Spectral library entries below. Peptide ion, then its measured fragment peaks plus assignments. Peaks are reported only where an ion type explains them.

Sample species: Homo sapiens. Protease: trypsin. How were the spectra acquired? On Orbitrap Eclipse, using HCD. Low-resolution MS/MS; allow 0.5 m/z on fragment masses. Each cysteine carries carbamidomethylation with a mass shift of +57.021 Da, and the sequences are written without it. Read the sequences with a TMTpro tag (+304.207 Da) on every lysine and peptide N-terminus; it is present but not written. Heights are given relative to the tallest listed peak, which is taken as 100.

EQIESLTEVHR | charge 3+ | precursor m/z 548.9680
294.19 [4] = y_2-H2O
312.17 [9] = y_2
411.31 [20] = y_3
434.30 [91] = b_1
534.36 [12] = a_2
540.31 [15] = y_4
562.34 [100] = b_2
563.39 [8] = b_2 13C
641.36 [67] = y_5
675.47 [31] = b_3
676.44 [6] = b_3 13C
754.53 [18] = y_6
755.60 [4] = y_6 13C
804.50 [15] = b_4
824.53 [11] = y_7-NH3
841.55 [69] = y_7
891.55 [17] = b_5
952.57 [11] = y_8-H2O
970.62 [22] = y_8
Est. probability: 99%

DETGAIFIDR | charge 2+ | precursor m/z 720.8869
386.27 [21] = y_3-NH3
420.13 [15] = b_1
521.41 [12] = a_2
549.48 [22] = b_2
550.23 [21] = y_4
622.43 [11] = a_3
663.36 [30] = y_5
664.23 [9] = y_5 13C
734.34 [12] = y_6
778.52 [58] = b_5
891.51 [43] = b_6
1021.80 [100] = y_9
1022.74 [8] = y_9 13C
1038.61 [25] = b_7
1151.85 [7] = b_8
1248.79 [8] = b_9-H2O
1266.81 [46] = b_9
1267.82 [16] = b_9 13C
Est. probability: 99%

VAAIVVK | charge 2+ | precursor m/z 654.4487
376.36 [25] = a_1
404.38 [100] = b_1
433.49 [10] = y_1-H2O
451.43 [45] = y_1
457.36 [5] = b_2-H2O
475.54 [21] = b_2
546.55 [38] = b_3
550.47 [51] = y_2
645.74 [12] = prec-H2O^2
649.60 [40] = y_3
650.73 [8] = y_3 13C
659.48 [62] = b_4
758.68 [54] = b_5
762.59 [19] = y_4
857.63 [38] = b_6
858.73 [13] = b_6 13C
904.81 [61] = y_6
Est. probability: 99%

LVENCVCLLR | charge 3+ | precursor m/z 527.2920
288.21 [7] = y_2
390.40 [10] = a_1
401.39 [16] = y_3
418.40 [65] = b_1
419.40 [9] = b_1 13C
460.74 [9] = b_5^2
517.41 [60] = b_2
518.46 [13] = b_2 13C
561.41 [100] = y_4
562.43 [16] = y_4 13C
646.52 [42] = b_3
647.47 [8] = b_3 13C
660.51 [43] = y_5
661.50 [4] = y_5 13C
760.57 [19] = b_4
761.65 [4] = b_4 13C
820.52 [13] = y_6
821.54 [4] = y_6 13C
934.65 [12] = y_7
935.52 [6] = y_7 13C
Est. probability: 99%